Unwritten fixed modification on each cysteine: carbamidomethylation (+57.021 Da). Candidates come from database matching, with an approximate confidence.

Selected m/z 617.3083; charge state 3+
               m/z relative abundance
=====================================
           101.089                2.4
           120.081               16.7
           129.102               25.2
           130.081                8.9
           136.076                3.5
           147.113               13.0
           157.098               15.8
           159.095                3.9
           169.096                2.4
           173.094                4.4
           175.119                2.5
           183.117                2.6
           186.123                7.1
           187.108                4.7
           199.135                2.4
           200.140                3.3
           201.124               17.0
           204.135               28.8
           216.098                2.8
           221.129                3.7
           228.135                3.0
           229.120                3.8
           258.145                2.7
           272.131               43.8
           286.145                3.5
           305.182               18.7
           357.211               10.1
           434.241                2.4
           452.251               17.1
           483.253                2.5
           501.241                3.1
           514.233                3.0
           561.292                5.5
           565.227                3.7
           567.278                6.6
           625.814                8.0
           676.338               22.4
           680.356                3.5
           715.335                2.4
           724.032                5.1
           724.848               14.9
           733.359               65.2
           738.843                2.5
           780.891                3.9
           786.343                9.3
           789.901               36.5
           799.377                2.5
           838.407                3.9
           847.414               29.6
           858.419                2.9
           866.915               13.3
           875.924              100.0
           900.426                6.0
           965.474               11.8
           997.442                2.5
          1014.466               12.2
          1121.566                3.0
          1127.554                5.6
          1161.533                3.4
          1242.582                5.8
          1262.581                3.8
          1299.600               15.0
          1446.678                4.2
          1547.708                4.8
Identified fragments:
ion	m/z
y1	147.113
y2	204.135
y3	305.182
y4	452.251
y5	567.278
y6	680.356
y9	965.474
y10²⁺	561.292
y11²⁺	625.814
y12²⁺	676.338
y13²⁺	733.359
y14²⁺	789.901
y15²⁺	847.414
y16²⁺	875.924
b2	157.098
y2-H2O	186.123
y2-NH3	187.108
y4-H2O	434.241
y13-NH3²⁺	724.848
y14-H2O²⁺	780.891
y15-H2O²⁺	838.407
y16-H2O²⁺	866.915
a2	129.102
int(IN-CO)	200.140
int(DI-CO)	201.124
int(NT)	216.098
int(IN)	228.135
int(DI)	229.120
int(NTER)	501.241
int(PGMLD)	514.233
imm F	120.081
Putative peptide: VGDINTERPGMLDFTGK (99%)
Monoisotopic mass: 1848.9040 Da | Bonds covered: 14 of 16 | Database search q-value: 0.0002 | Source protein: Acyl-CoA-binding protein (DBI, P07108) | Residues: 37-53 | Residues whose order the peaks leave open: P9-M11

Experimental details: The analysed material came from Homo sapiens. Conditions of this sample: material: saliva. Proteins were proteolysed with trypsin. Instrument used: Q Exactive.